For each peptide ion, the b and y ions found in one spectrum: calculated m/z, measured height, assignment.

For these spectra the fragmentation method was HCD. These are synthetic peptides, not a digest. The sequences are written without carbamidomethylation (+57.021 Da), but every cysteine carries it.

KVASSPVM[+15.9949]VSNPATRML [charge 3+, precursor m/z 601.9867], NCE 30
132.102	18	y1
228.171	9	b2
263.142	3	y2
285.666	5	b6²⁺
299.208	4	b3
335.200	4	b7²⁺
344.694	43	y6²⁺
401.716	4	y7²⁺
408.718	34	b8²⁺
458.252	9	b9²⁺
473.272	20	b5
520.291	15	y4
591.328	11	y5
669.393	41	b7
688.381	100	y6
802.424	28	y7
816.428	27	b8
836.929	4	b16²⁺
838.429	44	y16²⁺
889.456	22	y8
915.497	12	b9
988.524	15	y9
1116.572	6	b11

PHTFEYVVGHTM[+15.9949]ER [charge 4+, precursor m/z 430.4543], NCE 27
175.119	5	y1
235.119	22	b2
242.121	1	b4²⁺
282.469	3	y7³⁺
304.162	3	y2
306.642	8	b5²⁺
315.492	4	y8³⁺
336.167	9	b3
345.155	18	y5²⁺
369.847	3	y9³⁺
373.666	38	y6²⁺
388.174	4	b6²⁺
423.200	100	y7²⁺
451.197	2	y3
472.735	44	y8²⁺
483.235	9	b4
552.245	10	y4
554.266	22	y9²⁺
612.278	30	b5
618.788	3	y10²⁺
689.304	2	y5
746.325	13	y6
775.341	19	b6
845.393	3	y7
874.409	2	b7

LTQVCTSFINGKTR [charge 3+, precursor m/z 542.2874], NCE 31
175.119	43	y1
215.139	44	b2
276.167	28	y2
343.198	11	b3
344.709	14	y6²⁺
461.283	16	y4
461.759	31	y8²⁺
512.283	37	y9²⁺
575.326	97	y5
592.298	100	y10²⁺
602.297	9	b5
641.832	86	y11²⁺
688.410	40	y6
705.862	35	y12²⁺
756.385	50	y13²⁺
835.478	33	y7
922.510	35	y8
1023.558	45	y9
1183.589	32	y10

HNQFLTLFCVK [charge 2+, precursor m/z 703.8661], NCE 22
147.113	19	y1
246.181	17	y2
252.109	100	b2
380.168	26	b3
406.212	30	y3
427.730	6	b7²⁺
501.264	12	b8²⁺
527.236	20	b4
553.280	26	y4
581.279	5	b9²⁺
635.337	35	y10²⁺
640.320	24	b5
666.364	17	y5
741.368	13	b6
767.412	42	y6
854.452	23	b7
880.496	33	y7
1001.520	19	b8
1027.564	50	y8
1155.623	78	y9
1161.551	17	b9
1260.619	19	b10
1269.666	64	y10

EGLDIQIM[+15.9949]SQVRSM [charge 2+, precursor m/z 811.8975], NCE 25
187.071	11	b2
237.090	8	y2
300.155	10	b3
393.191	48	y3
415.182	44	b4
492.260	30	y4
528.266	41	b5
548.268	9	y9²⁺
604.810	6	y10²⁺
620.318	17	y5
656.325	21	b6
693.856	16	b12²⁺
707.350	54	y6
737.372	8	b13²⁺
769.409	12	b7
854.386	86	y7
916.444	7	b8
967.470	73	y8
1095.529	100	y9
1208.613	14	y10
1230.604	9	b11
1323.640	14	y11

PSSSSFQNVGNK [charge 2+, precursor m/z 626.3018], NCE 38
147.113	41	y1
185.092	97	b2
261.156	34	y2
272.124	20	b3
318.177	100	y3
359.156	9	b4
417.246	61	y4
446.188	8	b5
531.289	70	y5
593.257	6	b6
659.347	32	y6
721.315	16	b7
806.416	37	y7
835.358	12	b8
893.448	40	y8
980.480	32	y9
1067.512	60	y10
1154.544	76	y11

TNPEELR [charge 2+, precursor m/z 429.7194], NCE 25
175.119	4	y1
216.098	32	b2
288.203	4	y2
322.174	64	y5²⁺
379.196	3	y6²⁺
417.246	4	y3
546.288	5	y4
643.341	100	y5
757.384	1	y6

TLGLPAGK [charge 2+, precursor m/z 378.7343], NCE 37
147.113	22	y1
204.134	43	y2
215.139	16	b2
272.160	7	b3
275.171	19	y3
372.224	100	y4
485.308	6	y5
542.330	17	y6

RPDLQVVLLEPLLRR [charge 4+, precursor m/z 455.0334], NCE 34
175.119	13	y1
222.656	1	y3²⁺
241.640	1	b4²⁺
254.161	6	b2
279.198	1	y4²⁺
305.669	7	b5²⁺
327.724	46	y5²⁺
331.220	1	y2
337.222	1	y8³⁺
355.203	3	b6²⁺
369.188	32	b3
370.245	1	y9³⁺
392.245	13	y6²⁺
404.737	1	b7²⁺
444.304	1	y3
448.787	47	y7²⁺
461.279	1	b8²⁺
482.272	27	b4
505.329	100	y8²⁺
554.864	66	y9²⁺
557.388	1	y4
582.343	6	b10²⁺
604.398	26	y10²⁺
610.331	50	b5
654.441	11	y5
668.427	1	y11²⁺
709.399	22	b6
783.484	3	y6
808.468	4	b7
896.568	2	y7
921.552	1	b8
1009.652	1	y8

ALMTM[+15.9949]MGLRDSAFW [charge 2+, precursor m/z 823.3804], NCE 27
185.128	31	b2
205.097	72	y1
352.166	92	y2
417.217	10	b4
510.235	14	y4
781.363	38	y6
951.468	33	y8
1021.499	10	b9
1082.509	12	y9
1223.558	9	b11
1229.544	16	y10
1294.595	100	b12
1330.592	44	y11
1441.664	31	b13

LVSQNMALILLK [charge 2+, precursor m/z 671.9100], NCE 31
147.113	43	y1
213.160	82	b2
260.197	13	y2
373.281	35	y3
486.365	18	y4
599.449	10	y5
615.368	11	y11²⁺
670.486	45	y6
801.527	10	y7
915.570	67	y8
1130.660	100	y10

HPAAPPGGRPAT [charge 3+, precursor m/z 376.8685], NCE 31
120.066	5	y1
235.119	28	b2
306.156	19	b3
328.180	27	y7²⁺
376.706	5	y8²⁺
377.193	100	b4
474.246	6	b5
501.278	9	y5
558.299	65	y6
655.352	96	y7

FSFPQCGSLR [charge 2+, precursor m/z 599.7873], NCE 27
175.119	1	y1
235.108	17	b2
360.677	2	y6²⁺
382.176	1	b3
409.203	88	y7²⁺
432.257	4	y4
482.737	64	y8²⁺
526.253	1	y9²⁺
592.287	10	y5
720.346	8	y6
817.398	100	y7
964.467	12	y8
1051.499	7	y9